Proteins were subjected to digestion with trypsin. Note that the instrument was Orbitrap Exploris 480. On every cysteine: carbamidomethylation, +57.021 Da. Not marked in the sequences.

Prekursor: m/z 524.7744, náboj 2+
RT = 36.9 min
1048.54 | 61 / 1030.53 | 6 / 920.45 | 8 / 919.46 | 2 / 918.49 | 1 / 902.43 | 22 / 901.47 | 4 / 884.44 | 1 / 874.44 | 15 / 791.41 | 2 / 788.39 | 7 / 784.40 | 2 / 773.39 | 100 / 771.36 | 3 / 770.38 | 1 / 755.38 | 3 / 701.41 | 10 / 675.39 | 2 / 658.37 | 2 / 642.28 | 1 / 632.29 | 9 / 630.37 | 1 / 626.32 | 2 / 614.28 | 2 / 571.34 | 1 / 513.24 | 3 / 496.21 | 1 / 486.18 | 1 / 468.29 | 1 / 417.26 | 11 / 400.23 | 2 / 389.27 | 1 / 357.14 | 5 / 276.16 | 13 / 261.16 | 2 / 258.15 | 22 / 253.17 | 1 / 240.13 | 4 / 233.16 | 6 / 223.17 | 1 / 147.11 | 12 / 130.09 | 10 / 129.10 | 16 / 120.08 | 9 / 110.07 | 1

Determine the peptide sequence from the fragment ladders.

The 2+ precursor ion, m/z 524.7744, has neutral mass 1047.534 Da.

y fragments, read from the C-terminus, starting with one water and one proton (19.018):
y1 147.11: +128.09 = K
y2 276.16: +129.05 = E
y ion 632.29: +356.13 = residues left unassigned
y ion 788.39: +156.10 = R
y ion 901.47: +113.08 = L/I
Step from the final y ion to the whole peptide (MH+): 147.07 = F

From a start of one proton (1.007), the b ions read from the N-terminal end:
b2 261.16: +260.15 = maybe F + L/I; order not shown
b3 417.26: +156.10 = R
b5 571.34: +154.08 = maybe G + P; order not shown
b6 658.37: +87.03 = S
b7 773.39: +115.02 = D
b8 902.43: +129.04 = E
Spacing between the final b ion and MH+ minus water: 128.10 = K

So far the sequence reads FLR[gap 154.08]SDEK, with masses in place of the unread parts. L is written for L/I.

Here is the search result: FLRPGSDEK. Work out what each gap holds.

- PG: calculated 154.074, observed 154.08
Calculated mass 1047.535 Da; observed 1047.534 Da.

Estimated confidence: very strong, 99%
Ions assigned:
- y1, 147.11
- y2, 276.16
- y6, 632.29
- y7, 788.39
- y8, 901.47
- b2, 261.16
- b3, 417.26
- b5, 571.34
- b6, 658.37
- b7, 773.39
- b8, 902.43
- y1-H2O, 129.10
- y1-NH3, 130.09
- y2-H2O, 258.15
- y6-H2O, 614.28
- y7-H2O, 770.38
- y7-NH3, 771.36
- b3-NH3, 400.23
- b7-H2O, 755.38
- a2, 233.16
- a3, 389.27
- a6, 630.37
- a8, 874.44
- precursor, 1048.54
- internal PGSD, 357.14
- internal PGSDE, 486.18
- imm(F), 120.08